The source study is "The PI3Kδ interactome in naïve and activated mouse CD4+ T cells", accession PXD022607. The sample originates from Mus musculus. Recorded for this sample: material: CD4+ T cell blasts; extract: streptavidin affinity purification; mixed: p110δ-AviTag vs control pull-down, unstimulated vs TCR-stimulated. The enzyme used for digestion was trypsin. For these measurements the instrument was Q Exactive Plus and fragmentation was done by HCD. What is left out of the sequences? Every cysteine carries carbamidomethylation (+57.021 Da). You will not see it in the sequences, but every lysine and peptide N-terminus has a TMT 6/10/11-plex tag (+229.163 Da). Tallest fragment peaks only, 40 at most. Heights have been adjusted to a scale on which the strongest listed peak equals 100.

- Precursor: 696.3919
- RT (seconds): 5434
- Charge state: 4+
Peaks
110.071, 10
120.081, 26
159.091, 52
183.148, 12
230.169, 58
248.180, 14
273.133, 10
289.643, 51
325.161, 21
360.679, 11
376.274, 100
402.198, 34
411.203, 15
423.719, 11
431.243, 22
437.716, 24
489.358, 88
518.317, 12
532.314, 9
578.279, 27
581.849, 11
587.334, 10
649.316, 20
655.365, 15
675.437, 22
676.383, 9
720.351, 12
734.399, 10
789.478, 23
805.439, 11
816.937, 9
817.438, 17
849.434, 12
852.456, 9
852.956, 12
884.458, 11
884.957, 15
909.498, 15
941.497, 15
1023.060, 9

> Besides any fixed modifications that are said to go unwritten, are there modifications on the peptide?
Yes, it bears oxidation on M3.

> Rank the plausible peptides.
SNM(+15.99)AATAAFNKDALLNWLK (99%)

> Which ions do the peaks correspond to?
120.081  imm F
159.091  imm W
230.169  whole tag
376.274  y1+
431.243  b2+
489.358  y2+
578.279  b3+
587.334  internal-NKD
649.316  b4+
675.437  y3+
720.351  b5+
734.399  internal-FNKD
789.478  y4+
884.458  b13++
884.957  b13++ iso1